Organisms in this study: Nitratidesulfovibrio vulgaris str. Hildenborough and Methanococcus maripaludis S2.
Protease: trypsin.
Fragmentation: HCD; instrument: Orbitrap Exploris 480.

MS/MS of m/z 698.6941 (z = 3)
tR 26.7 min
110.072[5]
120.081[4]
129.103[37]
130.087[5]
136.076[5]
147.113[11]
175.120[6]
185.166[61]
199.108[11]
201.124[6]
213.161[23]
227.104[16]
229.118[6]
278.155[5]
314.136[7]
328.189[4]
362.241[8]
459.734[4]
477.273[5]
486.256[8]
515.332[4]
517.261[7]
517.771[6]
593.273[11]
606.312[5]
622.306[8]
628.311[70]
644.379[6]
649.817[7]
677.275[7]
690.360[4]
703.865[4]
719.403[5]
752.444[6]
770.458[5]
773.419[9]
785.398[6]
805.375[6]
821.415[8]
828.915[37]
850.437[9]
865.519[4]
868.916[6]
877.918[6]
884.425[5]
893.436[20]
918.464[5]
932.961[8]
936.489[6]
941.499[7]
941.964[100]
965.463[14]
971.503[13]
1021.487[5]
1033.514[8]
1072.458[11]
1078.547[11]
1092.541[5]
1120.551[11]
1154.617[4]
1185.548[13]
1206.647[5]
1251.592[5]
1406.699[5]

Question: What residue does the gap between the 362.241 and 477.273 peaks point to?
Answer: The gap amounts to 115.032; the matching residue is aspartate (D) at residue mass 115.027.

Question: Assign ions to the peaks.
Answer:
y1 +K 147.113
y3 +SK 362.241
y4 +D 477.273
y5 +E 606.312
y6 +L 719.403
y7 +M 850.437
y8 +D 965.463
y9 +I 1078.547
y10 +K 1206.647
y12^2 +AE 703.865
y13^2 +Y 785.398
y14^2 +S 828.915
b2 +VI 213.161
y1-H2O 129.103
y1-NH3 130.087
y15-NH3^2 884.425
y16-NH3^2 932.961
a2 185.166
int. EKID 486.256
Imm-Y 136.076

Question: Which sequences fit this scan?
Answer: VIPQSYAEKIDMLEDSKK, probability 90%

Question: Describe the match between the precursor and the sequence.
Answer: From the calculated m/z, 698.6978, an error of -5.2 ppm follows.

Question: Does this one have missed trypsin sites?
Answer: 2 altogether: after K9 and K17.

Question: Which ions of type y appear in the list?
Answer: y1, y3, y4, y5, y6, y7, y8, y9, y10, y12, y13 and y14.

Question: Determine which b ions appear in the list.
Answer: b2.